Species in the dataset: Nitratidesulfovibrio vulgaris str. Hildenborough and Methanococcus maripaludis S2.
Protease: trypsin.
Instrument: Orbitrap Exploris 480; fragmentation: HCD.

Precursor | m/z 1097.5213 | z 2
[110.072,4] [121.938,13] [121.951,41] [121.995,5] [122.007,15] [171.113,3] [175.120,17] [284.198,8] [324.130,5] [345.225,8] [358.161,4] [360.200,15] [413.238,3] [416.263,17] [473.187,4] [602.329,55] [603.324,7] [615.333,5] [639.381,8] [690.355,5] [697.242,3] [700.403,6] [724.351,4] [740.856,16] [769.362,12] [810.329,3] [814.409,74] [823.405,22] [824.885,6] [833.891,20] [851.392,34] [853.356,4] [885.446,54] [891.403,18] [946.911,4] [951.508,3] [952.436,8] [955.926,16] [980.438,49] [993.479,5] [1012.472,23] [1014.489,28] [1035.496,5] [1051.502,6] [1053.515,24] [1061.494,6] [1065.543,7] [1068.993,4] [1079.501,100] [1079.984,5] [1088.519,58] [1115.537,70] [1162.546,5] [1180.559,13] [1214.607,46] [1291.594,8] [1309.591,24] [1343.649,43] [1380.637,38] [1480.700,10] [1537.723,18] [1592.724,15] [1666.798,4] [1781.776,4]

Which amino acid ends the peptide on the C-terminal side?
That is arginine (R).

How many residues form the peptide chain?
It has 21 residues.

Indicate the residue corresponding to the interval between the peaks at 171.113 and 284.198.
With a residue mass of 113.084, leucine or isoleucine (L/I) matches the gap of 113.085.

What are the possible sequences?
GILEDEGHEVTEAPDGEAGLR [0.99]

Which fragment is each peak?
175.12 (y1); 345.23 (y3); 416.26 (y4); 602.33 (y6); 814.41 (y8); 885.45 (y9); 1014.49 (y10); 1115.54 (y11); 1214.61 (y12); 1343.65 (y13); 1480.70 (y14); 740.86 (y14^2+); 1537.72 (y15); 769.36 (y15^2+); 833.89 (y16^2+); 1781.78 (y17); 891.40 (y17^2+); 955.93 (y18^2+); 1012.47 (y19^2+); 171.11 (b2); 284.20 (b3); 413.24 (b4); 851.39 (b8); 980.44 (b9); 1079.50 (b10); 1180.56 (b11); 1309.59 (b12); 1380.64 (b13); 1592.72 (b15); 824.89 (y16-H2O^2+); 946.91 (y18-H2O^2+); 1061.49 (b10-H2O); 1162.55 (b11-H2O); 1291.59 (b12-H2O); 952.44 (a9); 1088.52 (p-H2O^2+); 324.13 (int. EGH); 358.16 (int. LED); 110.07 (imm. H)

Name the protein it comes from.
Sigma-54 dependent transcriptional regulator/response regulator (DVU_2934, Q727C1, Nitratidesulfovibrio vulgaris), residues 20 to 40.